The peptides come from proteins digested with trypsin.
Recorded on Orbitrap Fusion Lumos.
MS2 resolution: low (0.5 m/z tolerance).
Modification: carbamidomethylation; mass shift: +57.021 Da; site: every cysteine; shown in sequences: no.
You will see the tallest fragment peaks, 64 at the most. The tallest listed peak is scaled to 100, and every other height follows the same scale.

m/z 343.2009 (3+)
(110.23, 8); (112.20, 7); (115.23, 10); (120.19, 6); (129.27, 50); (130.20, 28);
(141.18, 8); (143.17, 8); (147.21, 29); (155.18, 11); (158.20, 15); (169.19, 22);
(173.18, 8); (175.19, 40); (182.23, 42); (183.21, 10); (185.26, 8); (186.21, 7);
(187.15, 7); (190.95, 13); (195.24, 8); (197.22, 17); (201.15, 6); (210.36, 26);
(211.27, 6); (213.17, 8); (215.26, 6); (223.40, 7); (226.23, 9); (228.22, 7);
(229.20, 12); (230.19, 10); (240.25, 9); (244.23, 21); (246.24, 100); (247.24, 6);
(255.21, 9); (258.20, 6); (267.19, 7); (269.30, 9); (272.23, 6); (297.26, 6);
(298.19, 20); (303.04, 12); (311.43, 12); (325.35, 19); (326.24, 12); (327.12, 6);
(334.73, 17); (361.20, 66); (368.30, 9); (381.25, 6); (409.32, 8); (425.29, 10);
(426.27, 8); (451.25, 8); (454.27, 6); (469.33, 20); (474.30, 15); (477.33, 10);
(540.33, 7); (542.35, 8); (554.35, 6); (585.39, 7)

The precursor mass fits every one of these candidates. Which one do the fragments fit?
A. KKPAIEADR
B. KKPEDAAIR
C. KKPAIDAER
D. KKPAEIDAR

D, which is KKPAEIDAR.

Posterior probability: 99%
Ions assigned: 175.19 is y1, 246.24 is y2, 361.20 is y3, 474.30 is y4, 129.27 is b2^2, 425.29 is b4, 213.17 is b4^2, 554.35 is b5, 228.22 is y2-H2O, 240.25 is b2-NH3